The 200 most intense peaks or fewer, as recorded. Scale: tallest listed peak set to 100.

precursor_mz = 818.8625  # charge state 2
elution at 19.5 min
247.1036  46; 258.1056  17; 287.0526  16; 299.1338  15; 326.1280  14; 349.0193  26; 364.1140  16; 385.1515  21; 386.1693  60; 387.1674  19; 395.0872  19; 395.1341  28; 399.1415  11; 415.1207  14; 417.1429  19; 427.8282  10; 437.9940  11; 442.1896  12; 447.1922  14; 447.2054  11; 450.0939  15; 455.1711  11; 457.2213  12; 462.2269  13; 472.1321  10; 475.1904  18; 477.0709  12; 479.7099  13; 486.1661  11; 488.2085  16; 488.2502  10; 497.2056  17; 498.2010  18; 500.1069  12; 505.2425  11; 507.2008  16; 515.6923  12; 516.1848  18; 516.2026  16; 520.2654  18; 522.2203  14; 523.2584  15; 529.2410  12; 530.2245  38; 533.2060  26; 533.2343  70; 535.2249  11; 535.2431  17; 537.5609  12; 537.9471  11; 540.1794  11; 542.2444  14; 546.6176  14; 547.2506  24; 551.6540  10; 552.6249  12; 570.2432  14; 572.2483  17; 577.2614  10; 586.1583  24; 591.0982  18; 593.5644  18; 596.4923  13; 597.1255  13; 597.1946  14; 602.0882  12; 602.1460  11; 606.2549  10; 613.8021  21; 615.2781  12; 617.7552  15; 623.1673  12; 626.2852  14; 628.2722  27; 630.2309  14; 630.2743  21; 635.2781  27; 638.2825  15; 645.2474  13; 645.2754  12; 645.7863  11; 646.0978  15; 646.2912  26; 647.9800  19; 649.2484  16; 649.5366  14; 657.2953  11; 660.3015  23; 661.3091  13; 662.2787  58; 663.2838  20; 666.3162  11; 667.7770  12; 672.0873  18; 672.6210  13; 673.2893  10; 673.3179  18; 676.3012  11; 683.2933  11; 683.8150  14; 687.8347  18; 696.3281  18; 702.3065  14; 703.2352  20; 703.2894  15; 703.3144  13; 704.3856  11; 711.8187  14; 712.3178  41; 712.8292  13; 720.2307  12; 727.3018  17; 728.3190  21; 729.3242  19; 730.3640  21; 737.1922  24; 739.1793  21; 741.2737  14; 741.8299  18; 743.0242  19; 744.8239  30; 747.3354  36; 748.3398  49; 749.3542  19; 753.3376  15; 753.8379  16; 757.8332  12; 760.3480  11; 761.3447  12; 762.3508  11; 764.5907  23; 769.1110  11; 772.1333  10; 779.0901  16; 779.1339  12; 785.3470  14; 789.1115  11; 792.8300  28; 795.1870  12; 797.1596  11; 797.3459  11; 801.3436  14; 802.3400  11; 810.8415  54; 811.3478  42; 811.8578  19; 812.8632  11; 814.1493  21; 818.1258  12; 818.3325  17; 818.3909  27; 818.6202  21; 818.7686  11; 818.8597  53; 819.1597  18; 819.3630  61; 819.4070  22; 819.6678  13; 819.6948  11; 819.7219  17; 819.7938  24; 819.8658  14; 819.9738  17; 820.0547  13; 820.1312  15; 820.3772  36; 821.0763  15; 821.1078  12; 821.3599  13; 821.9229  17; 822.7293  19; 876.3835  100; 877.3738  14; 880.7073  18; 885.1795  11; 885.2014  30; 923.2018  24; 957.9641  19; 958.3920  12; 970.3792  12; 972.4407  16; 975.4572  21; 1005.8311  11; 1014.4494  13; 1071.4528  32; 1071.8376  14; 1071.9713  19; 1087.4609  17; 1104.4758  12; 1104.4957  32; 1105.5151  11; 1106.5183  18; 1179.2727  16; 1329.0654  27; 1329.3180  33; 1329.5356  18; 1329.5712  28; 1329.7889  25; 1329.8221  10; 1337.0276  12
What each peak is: 876.3835 is y8 | 533.2343 is b5 | 819.3630 is parent^2+ M+1 | 386.1693 is b4 | 662.2787 is b6 | 818.8597 is parent^2+ | 247.1036 is y2 | 747.3354 is y7 | 1104.4957 is y10 | 660.3015 is y6 | 975.4572 is y9 | 630.2743 is b12-NH3^2+ | 663.2838 is b6 M+1 | 475.1904 is y4 | 1087.4609 is y10-NH3 | 516.2026 is b5-NH3 | 626.2852 is y11^2+ | 711.8187 is y13^2+ | 479.7099 is y9-NH3^2+ | 645.2474 is b6-NH3 | 661.3091 is y6 M+1 | 761.3447 is b7 | 505.2425 is a5 | 762.3508 is b7 M+1 | 1105.5151 is b10
Best hit: DVGNFEVESKGNNNN, confident, 99%
Bond coverage: 10 of 14; Protein: Seed biotin-containing protein SBP65 (LOC101504303, A0A1S2XET4); Location: 111-125; Taxon: Cicer arietinum; Termini: one end was not made by the enzyme

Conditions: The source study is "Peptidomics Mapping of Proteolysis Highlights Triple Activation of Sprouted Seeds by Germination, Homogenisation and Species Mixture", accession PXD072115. The study examines how germination, homogenisation of sprouts and co-incubation of homogenates from different species enhance proteolysis of seed proteins. Peptides released from chickpea, lentil, mung bean and broccoli were profiled in soaked seeds, sprouted seeds, and homogenised sprouts incubated alone or mixed with other species. Endogenous peptides loaded on EvoTips; EvoSep One 30 samples-per-day method on a C18 Endurance column (15 cm), 44 min gradient; timsTOF Pro positive mode with TIMS and PASEF data-dependent acquisition, m/z 100-1700. Instrument of acquisition: timsTOF Pro.